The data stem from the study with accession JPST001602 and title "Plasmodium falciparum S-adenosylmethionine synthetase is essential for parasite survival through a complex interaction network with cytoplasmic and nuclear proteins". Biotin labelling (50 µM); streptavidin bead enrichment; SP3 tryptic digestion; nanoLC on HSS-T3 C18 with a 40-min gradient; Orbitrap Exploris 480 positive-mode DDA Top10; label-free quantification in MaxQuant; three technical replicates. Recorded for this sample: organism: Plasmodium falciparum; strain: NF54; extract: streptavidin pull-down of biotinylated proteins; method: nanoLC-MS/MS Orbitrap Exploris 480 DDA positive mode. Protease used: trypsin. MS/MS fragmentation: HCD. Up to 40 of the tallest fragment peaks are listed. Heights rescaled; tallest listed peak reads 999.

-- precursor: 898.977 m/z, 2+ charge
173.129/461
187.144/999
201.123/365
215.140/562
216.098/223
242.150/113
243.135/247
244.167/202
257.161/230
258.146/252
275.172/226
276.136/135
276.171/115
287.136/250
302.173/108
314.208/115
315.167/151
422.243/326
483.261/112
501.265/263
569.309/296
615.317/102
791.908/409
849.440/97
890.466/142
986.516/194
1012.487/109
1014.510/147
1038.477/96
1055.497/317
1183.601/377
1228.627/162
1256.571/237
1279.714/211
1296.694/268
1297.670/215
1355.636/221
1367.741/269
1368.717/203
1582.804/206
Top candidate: TISQALKDELEFFQK
P(correct): 99%
Elemental formula: C82H129N19O26
Intensity explained: 69%
Bond coverage: 10 of 14
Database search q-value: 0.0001
Order not fixed by the main ion series: T1-I2, D8-E9, L10-E11, Q14-K15
Labelled peaks:
187.144	a2+
215.140	b2+
791.908	y13++
1183.601	y9+
422.243	y3+
1055.497	y8+
569.309	y4+
1367.741	y11+
1296.694	y10+
501.265	b5+
258.146	y2-NH3+
287.136	int. SQA
243.135	int. EL
257.161	y2-H2O+
275.172	y2+
216.098	int. SQ
1582.804	y13+
986.516	b9+
1228.627	b11+
890.466	parent-NH3++
276.136	int. FQ
483.261	b5-H2O+
302.173	b3+
1038.477	y8-NH3+
Further peaks fit a co-eluting peptide: SILEVDEYEFSELPK [z=2] - b2+ 201.123, y2+ 244.167, b3+ 314.208, y7+ 849.440, y10+ 1256.571, y11+ 1355.636